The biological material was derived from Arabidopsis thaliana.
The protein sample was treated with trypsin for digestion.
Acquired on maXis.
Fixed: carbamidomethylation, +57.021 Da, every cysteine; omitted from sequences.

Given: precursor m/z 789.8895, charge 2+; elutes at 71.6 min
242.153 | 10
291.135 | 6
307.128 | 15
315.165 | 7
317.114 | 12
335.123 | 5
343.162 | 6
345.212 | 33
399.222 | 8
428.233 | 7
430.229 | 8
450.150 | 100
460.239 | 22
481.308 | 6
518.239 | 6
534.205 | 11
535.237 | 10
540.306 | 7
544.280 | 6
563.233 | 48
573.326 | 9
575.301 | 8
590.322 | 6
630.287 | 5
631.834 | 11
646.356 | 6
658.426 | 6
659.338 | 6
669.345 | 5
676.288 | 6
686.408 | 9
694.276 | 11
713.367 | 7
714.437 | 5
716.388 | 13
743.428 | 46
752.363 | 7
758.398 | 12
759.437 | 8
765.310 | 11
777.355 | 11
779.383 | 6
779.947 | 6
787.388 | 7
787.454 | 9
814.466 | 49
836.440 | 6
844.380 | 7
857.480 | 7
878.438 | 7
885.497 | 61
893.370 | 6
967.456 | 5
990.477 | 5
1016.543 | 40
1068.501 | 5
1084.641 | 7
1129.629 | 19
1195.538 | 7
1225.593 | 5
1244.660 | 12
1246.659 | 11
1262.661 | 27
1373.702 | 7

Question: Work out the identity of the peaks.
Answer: {"307.13": "a2", "317.11": "b2-H2O", "335.12": "b2", "345.21": "y3", "399.22": "y8-NH3++", "450.15": "b3", "460.24": "y4", "535.24": "a4", "563.23": "b4", "573.33": "y5", "686.41": "y6", "694.28": "b5", "743.43": "y7", "765.31": "b6", "814.47": "y8", "885.50": "y9", "893.37": "b8", "1016.54": "y10", "1129.63": "y11", "1244.66": "y12", "1373.70": "y13"}

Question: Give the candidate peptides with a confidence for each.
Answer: {"(+42.01)-YEDLMAAGIIDPTK": "90%"}

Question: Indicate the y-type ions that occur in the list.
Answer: y3, y4, y5, y6, y7, y8, y9, y10, y11, y12 and y13.

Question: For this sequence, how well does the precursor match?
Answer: That is an error of -0.2 ppm, since the calculated m/z is 789.8896.

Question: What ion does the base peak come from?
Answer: Assignment for m/z 450.150: b3, i.e. the first 3 residues (YED), charge 1+.